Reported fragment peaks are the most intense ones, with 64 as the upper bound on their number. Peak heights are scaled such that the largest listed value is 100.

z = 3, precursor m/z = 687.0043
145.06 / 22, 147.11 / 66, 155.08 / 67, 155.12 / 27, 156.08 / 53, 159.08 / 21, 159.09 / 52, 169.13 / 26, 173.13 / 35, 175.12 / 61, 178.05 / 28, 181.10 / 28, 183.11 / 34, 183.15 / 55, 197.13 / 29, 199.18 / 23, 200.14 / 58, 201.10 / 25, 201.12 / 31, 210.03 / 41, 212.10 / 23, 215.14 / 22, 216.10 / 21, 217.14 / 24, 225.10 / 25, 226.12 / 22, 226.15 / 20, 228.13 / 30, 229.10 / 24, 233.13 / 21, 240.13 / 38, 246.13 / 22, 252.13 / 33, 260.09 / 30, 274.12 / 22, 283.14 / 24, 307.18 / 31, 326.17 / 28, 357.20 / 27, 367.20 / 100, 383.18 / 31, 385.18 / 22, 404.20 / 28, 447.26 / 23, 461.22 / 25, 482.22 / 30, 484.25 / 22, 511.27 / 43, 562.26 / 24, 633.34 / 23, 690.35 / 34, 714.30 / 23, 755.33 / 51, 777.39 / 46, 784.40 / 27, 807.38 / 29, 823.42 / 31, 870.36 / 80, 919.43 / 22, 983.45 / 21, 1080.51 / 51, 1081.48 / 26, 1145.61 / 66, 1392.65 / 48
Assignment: GVPGPMKPTNPLDC[+57.0215]LDGYK
Confidence in the match: probable, 90%
Elemental formula: C90H143N23O28S2
Mass error: -0.2 ppm
Share of listed intensity explained: 29%
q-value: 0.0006
Source protein: Protein ZAR1-like 1.S (zar1l.S, A0A1L8HBI7)
Species: Xenopus laevis
Precursor neutral mass: 2057.991 Da
Order taken from the database: G1-K7, P8-N10, C14-L15, G17-Y18
Fragment assignments: y1 +K 147.11, y3 +GY 367.20, y4 +D 482.22, y6 +C[+57.0215]L 755.33, y7 +D 870.36, y8 +L 983.45, y9 +P 1080.51, y12 +PTN 1392.65, a3 226.15, int. PGP 252.13, int. PLD 326.17, int. PMK 357.20, int. PGPM 383.18, int. PGPMK 511.27

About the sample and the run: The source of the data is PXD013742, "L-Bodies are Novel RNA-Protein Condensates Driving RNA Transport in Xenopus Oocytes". The specimen is from Xenopus laevis. Conditions of this sample: material: oocyte lysate, cross-linked, size-exclusion void-volume fractions; time: stage II oocyte. Enzyme: trypsin. MS/MS acquired on Q Exactive.